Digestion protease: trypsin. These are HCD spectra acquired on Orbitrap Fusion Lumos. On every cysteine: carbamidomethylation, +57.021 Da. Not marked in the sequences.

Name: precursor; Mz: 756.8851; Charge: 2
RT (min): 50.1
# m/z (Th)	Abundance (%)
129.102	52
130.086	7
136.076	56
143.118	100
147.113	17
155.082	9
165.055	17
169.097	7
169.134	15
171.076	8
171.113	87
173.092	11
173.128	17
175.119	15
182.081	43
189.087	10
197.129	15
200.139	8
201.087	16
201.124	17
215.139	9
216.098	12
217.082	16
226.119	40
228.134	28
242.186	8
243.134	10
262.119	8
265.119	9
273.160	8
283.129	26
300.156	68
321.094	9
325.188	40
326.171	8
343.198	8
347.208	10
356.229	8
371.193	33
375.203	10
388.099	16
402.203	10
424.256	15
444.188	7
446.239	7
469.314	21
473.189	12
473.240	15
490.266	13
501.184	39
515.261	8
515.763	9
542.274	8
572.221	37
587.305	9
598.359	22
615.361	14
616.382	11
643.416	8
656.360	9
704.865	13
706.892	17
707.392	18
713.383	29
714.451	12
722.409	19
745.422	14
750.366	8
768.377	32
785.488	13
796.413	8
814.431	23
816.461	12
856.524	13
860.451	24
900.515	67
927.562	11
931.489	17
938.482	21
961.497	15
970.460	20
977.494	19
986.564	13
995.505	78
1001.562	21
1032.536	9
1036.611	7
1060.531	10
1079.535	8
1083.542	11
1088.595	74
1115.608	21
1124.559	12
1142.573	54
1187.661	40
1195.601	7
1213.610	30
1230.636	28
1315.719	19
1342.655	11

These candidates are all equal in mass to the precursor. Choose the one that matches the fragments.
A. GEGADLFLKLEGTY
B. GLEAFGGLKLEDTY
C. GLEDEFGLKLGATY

Answer: B

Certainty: near certain, 99%
Marked peaks: 136.076 is Y immonium, 143.118 is a(2)+, 171.113 is b(2)+, 182.081 is y(1)+, 228.134 is GGL internal, 262.119 is FGG internal, 265.119 is y(2)-H2O+, 283.129 is y(2)+, 300.156 is b(3)+, 343.198 is a(4)+, 356.229 is GGLK internal, 371.193 is b(4)+, 375.203 is FGGL internal, 750.366 is y(6)-H2O+, 768.377 is y(6)+, 938.482 is y(8)+, 977.494 is y(9)-H2O+, 986.564 is b(10)+, 995.505 is y(9)+, 1115.608 is b(11)+, 1124.559 is y(10)-H2O+, 1142.573 is y(10)+, 1195.601 is y(11)-H2O+, 1213.610 is y(11)+, 1230.636 is b(12)+, 1342.655 is y(12)+